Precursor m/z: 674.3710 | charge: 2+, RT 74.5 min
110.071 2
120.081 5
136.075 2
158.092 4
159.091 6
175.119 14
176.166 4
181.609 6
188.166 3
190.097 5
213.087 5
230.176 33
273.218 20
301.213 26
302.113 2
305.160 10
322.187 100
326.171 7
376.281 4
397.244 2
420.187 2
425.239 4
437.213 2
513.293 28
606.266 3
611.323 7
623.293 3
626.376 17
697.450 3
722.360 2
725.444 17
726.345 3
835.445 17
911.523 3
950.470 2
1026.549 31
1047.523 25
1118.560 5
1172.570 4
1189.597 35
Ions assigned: 120.08 is immonium F; 158.09 is y1-NH3+; 159.09 is immonium W; 175.12 is y1+; 213.09 is int(PD); 302.11 is int(WD); 305.16 is y2-NH3+; 322.19 is y2+; 326.17 is int(PDI); 420.19 is y3-NH3+; 425.24 is int(PDIV); 437.21 is y3+; 606.27 is y4-NH3+; 623.29 is y4+; 626.38 is b4+; 722.36 is y5+; 725.44 is b5+; 726.35 is int(PDIVWD); 835.45 is y6+; 911.52 is b6+; 950.47 is y7+; 1026.55 is b7+; 1047.52 is y8+
Peptide candidates:
* (+229.16)-APDIVWDFR, 0.99
Chemical formula: C61[13C]4H95N14[15N]O16
Mass error: +6.6 ppm
Cleavages seen: 8 of 8
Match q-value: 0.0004
Observed mass: 1346.727 Da
Peptide ends: one end was not made by the enzyme
Order not shown by the fragments: none

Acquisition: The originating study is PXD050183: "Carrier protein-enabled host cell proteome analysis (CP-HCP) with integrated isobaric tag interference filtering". The sample comes from Escherichia coli. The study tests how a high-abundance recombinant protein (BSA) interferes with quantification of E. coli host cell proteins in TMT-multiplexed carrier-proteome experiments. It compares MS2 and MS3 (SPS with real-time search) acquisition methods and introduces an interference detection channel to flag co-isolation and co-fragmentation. Sample conditions: strain: DH5-alpha; material: cell lysate digest; medium: LB broth. The proteins underwent trypsin digestion. Setup: Orbitrap Fusion, HCD.